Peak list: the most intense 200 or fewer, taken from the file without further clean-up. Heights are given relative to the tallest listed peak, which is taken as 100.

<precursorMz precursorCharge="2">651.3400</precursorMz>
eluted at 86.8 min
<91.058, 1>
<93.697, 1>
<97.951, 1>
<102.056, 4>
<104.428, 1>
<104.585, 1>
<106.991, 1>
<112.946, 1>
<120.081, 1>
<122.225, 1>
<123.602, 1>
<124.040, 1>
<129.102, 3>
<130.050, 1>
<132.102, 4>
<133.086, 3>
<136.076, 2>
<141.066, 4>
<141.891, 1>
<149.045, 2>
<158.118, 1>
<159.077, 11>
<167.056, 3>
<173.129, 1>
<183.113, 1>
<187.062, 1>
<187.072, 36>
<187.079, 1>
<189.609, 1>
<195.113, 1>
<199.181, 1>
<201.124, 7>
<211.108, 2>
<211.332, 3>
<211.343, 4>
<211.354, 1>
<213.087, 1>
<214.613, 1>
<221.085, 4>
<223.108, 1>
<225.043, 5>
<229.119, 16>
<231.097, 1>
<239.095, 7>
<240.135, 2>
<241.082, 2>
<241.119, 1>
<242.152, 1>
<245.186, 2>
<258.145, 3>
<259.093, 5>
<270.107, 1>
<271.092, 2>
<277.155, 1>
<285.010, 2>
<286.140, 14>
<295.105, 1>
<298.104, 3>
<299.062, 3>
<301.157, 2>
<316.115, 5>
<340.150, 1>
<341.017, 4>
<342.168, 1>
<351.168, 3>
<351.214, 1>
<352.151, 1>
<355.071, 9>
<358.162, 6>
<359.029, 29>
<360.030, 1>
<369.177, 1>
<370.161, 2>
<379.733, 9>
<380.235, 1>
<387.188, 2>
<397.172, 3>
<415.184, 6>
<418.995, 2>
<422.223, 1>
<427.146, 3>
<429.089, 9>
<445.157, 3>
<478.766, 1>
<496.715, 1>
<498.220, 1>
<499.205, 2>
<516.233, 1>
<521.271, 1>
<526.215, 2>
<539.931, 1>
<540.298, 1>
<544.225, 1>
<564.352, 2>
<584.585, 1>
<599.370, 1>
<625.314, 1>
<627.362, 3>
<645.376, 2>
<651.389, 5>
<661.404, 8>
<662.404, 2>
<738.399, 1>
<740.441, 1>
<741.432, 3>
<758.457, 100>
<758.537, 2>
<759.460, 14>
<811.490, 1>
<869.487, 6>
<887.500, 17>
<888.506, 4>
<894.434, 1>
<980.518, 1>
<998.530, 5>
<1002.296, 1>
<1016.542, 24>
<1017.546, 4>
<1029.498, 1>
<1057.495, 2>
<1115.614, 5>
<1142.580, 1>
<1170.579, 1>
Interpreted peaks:
- 132.10: y1 +L
- 245.19: y2 +L
- 564.35: y4 +RY
- 661.40: y5 +P
- 758.46: y6 +P
- 379.73: y6++
- 887.50: y7 +E
- 1016.54: y8 +E
- 1115.61: y9 +V
- 187.07: b2 +GE
- 286.14: b3 +V
- 415.18: b4 +E
- 544.23: b5 +E
- 894.43: b8 +PPR
- 1057.50: b9 +Y
- 1170.58: b10 +L
- 741.43: y6-NH3
- 869.49: y7-H2O
- 998.53: y8-H2O
- 397.17: b4-H2O
- 526.22: b5-H2O
- 159.08: a2
- 258.15: a3
- 387.19: a4
- 516.23: a5
- 1029.50: a9
- 1142.58: a10
- 195.11: internal PP
- 201.12: internal EV-CO
- 211.11: internal EV-H2O
- 229.12: internal EV
- 231.10: internal EE-CO
- 241.08: internal EE-H2O
- 259.09: internal EE
- 277.16: internal YL
- 340.15: internal EVE-H2O
- 351.21: internal PPR
- 358.16: internal EVE
- 627.36: internal PPRYL
- 102.06: Imm-E
- 136.08: Imm-Y
- 380.24: y6++ iso1
- 662.40: y5 iso1
- 759.46: y6 iso1
- 888.51: y7 iso1
- 1017.55: y8 iso1
Suggested sequence: GEVEEPPRYLL, 99%
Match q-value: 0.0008
Protein: DNA-directed RNA polymerase II subunit RPB2 (POLR2B, P30876)
Location: 76-86
Protein's organism: Homo sapiens
Residues the ladder does not order: G1-E2

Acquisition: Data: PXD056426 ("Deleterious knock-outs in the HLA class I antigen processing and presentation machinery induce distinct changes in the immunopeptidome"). The sample was taken from Homo sapiens. Experimental condition: strain: HAP1; material: cultured cells; extract: HLA class I immunopeptides (W6/32 immunoprecipitation). Which protease was used? None; the peptides were measured undigested. Which instrument and fragmentation? Q Exactive HF and HCD.